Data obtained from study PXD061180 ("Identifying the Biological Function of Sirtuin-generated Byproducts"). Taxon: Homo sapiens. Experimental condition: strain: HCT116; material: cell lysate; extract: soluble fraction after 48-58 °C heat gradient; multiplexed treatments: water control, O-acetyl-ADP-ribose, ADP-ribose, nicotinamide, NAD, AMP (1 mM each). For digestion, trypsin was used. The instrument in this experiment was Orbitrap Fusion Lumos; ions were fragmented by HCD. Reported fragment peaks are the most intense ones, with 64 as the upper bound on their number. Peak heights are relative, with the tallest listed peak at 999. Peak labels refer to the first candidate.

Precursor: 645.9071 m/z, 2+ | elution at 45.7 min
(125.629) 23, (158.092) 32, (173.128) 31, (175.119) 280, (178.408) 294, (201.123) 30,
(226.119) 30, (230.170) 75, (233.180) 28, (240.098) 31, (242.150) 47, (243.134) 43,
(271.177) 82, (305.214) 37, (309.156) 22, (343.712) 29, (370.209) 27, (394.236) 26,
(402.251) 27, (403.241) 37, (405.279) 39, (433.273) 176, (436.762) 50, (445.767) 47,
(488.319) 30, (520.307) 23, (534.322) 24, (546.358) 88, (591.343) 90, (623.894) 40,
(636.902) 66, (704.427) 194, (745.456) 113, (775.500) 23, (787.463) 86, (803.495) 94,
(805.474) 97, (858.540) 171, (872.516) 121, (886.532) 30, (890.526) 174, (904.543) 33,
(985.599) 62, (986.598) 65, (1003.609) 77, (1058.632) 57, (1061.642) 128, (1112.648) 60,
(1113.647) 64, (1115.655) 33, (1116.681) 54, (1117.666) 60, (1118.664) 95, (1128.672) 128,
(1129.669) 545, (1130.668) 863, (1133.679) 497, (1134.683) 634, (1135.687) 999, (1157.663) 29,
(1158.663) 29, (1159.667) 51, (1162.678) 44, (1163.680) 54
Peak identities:
m/z 175.12: y1 +R
m/z 488.32: y4 +SIL
m/z 745.46: y7 +TGV
m/z 858.54: y8 +I
m/z 433.27: b1 +[TMTpro]-Q
m/z 546.36: b2 +I
m/z 704.43: b4 +TG
m/z 803.50: b5 +V
m/z 890.53: b6 +S
m/z 1003.61: b7 +I
m/z 158.09: y1-NH3
m/z 271.18: y2-NH3
m/z 872.52: b6-H2O
m/z 985.60: b7-H2O
m/z 405.28: a1
m/z 775.50: a5
m/z 636.90: precursor-H2O²⁺
m/z 305.21: whole tag
m/z 986.60: b7-H2O+i
Proposed peptide: [TMTpro]-QITGVSILR, 0.99
PTMs: a TMTpro tag on the N-terminus
Theoretical neutral mass: 1289.7992 Da
Precursor mass error: +0.4 ppm
Backbone bonds with an ion: 7 of 8
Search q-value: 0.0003
Protein match: Uridine-cytidine kinase-like 1 (UCKL1, Q9NWZ5)
Observed mass: 1289.800 Da